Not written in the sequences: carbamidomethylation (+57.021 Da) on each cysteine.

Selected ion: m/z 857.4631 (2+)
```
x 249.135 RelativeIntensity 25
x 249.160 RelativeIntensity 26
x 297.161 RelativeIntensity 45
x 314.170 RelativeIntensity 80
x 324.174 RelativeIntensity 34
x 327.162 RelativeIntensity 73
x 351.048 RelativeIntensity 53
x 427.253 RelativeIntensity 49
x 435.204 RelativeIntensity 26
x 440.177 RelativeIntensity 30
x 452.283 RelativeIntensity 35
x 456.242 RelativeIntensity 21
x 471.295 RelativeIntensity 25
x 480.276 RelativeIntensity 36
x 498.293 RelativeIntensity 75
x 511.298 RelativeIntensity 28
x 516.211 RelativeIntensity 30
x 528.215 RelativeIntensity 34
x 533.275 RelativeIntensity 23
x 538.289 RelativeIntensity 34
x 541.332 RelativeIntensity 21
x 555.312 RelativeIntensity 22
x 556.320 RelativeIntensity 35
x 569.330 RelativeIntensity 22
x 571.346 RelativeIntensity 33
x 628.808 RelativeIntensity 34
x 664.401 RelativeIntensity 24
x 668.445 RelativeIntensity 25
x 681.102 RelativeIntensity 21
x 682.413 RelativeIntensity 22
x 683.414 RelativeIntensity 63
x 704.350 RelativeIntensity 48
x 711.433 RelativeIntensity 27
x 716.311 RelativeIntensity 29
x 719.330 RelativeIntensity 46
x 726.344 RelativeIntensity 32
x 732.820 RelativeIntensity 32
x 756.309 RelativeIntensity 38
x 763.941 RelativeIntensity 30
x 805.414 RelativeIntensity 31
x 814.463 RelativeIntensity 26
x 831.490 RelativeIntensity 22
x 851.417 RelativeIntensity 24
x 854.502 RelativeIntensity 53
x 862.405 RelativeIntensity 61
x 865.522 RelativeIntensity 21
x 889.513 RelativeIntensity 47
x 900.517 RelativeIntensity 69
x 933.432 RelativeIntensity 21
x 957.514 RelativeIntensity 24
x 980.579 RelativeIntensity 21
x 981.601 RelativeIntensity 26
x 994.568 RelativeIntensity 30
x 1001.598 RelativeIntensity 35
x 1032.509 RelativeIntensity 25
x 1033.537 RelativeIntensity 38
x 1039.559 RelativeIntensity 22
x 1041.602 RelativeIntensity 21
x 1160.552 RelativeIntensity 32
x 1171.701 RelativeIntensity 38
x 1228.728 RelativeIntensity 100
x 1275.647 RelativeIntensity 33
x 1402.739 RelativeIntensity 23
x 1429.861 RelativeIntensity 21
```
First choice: EAIIAAIVAQDLAEMR (confidence 99%)
Modifications: none | Elemental formula: C74H128N20O24S | Calculated mass: 1712.9131 Da | Precursor error: -0.9 ppm | Bond coverage: 9 of 15 | From protein: Transcriptional regulator TipR (tipR, A0A0H3C6G9) | Position in protein: 65-80 | Taxon: Caulobacter vibrioides | Observed mass: 1712.912 Da | Order taken from the database: E1-I3, D11-A13, E14-R16
Annotation:
- 314.170: b3
- 427.253: b4
- 435.204: y3
- 480.276: b5-H2O
- 498.293: b5
- 541.332: a6
- 569.330: b6
- 664.401: b7-H2O
- 682.413: b7
- 862.405: y7
- 933.432: y8
- 980.579: b10
- 1032.509: y9

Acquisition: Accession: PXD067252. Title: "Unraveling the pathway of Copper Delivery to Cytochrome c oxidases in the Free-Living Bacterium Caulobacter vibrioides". The origin of the sample is Caulobacter vibrioides NA1000. Experimental condition: strain: NA1000; material: whole cells. The digestion used trypsin. What were the spectra measured on? timsTOF Pro.